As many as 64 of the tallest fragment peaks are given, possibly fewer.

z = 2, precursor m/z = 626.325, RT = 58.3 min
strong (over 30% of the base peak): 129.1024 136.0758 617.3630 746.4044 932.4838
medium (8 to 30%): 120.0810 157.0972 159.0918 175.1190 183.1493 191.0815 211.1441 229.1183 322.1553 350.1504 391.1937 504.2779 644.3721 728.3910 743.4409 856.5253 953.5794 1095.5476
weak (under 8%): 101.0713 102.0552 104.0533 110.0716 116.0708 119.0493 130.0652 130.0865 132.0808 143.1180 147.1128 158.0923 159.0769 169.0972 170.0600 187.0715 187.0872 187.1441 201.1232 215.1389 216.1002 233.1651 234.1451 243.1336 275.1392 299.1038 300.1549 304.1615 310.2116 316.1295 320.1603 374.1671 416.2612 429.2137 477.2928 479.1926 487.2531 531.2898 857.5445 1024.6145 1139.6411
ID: GVYWELLSER
Match probability: 0.99
Chemical formula: C58H86N14O17
Theoretical neutral mass: 1250.6295 Da
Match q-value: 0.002
Protein match: LD30155p (lost, Q9VN21)
Precursor neutral mass: 1250.635 Da
Termini: one end was not made by the enzyme
Peak identities: 136.0758 imm Y, 746.4044 y_6, 932.4838 y_7, 617.3630 y_5, 129.1024 a_2, 175.1190 y_1, 159.0918 imm W, 504.2779 y_4, 391.1937 y_3, 322.1553 int(YW-28), 1095.5476 y_8, 350.1504 int(YW), 728.3910 y_6-18, 157.0972 b_2, 320.1603 b_3, 316.1295 int(WE), 374.1671 y_3-17, 479.1926 int(YWE), 201.1232 int(LS), 304.1615 y_2, 429.2137 int(WEL), 215.1389 int(EL-28), 102.0552 imm E, 158.0923 y_1-17, 487.2531 y_4-17, 243.1336 int(EL)

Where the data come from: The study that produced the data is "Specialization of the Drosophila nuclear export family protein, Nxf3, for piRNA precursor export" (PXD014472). The material is from Drosophila melanogaster. The sample: strain: w1118; material: ovary; genotype: wild type (control); time: 3-5 days old; treatment: Nxf3 immunoprecipitation; extract: anti-Nxf3 immunoprecipitate, on-bead trypsin digest. Digestion enzyme: trypsin. MS2 spectra: HCD, acquired on Q Exactive HF.